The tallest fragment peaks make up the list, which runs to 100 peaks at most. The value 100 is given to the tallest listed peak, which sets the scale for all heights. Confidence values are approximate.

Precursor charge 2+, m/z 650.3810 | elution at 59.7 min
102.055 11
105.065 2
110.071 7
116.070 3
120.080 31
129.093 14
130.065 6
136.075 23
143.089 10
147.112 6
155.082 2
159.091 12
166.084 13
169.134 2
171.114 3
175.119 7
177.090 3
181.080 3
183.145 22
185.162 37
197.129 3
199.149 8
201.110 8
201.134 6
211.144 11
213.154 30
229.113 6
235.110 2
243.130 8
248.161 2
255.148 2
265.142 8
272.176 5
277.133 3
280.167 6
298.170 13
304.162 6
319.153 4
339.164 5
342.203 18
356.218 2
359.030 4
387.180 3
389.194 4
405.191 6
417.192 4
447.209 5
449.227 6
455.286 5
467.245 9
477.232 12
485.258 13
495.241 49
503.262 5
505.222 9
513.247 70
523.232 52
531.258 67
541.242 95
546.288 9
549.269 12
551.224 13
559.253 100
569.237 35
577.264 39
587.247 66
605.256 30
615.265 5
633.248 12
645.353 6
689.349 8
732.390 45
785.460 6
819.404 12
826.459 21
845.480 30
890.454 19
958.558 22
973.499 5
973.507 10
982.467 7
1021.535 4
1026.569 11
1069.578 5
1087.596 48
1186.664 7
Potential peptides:
  IVELISVLEER (0.99)
Modified residues: none | Molecular formula: C58H102N14O19 | Calculated monoisotopic mass: 1298.7446 Da | Bond coverage: 9 of 10
Peak labels:
102.06 E immonium
175.12 y1
185.16 a2
304.16 y2
342.20 b3
455.29 b4
546.29 y4
645.35 y5
732.39 y6
845.48 y7
958.56 y8
1069.58 y9-18
1087.60 y9
1186.66 y10

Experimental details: Enzymatic digestion was performed using trypsin.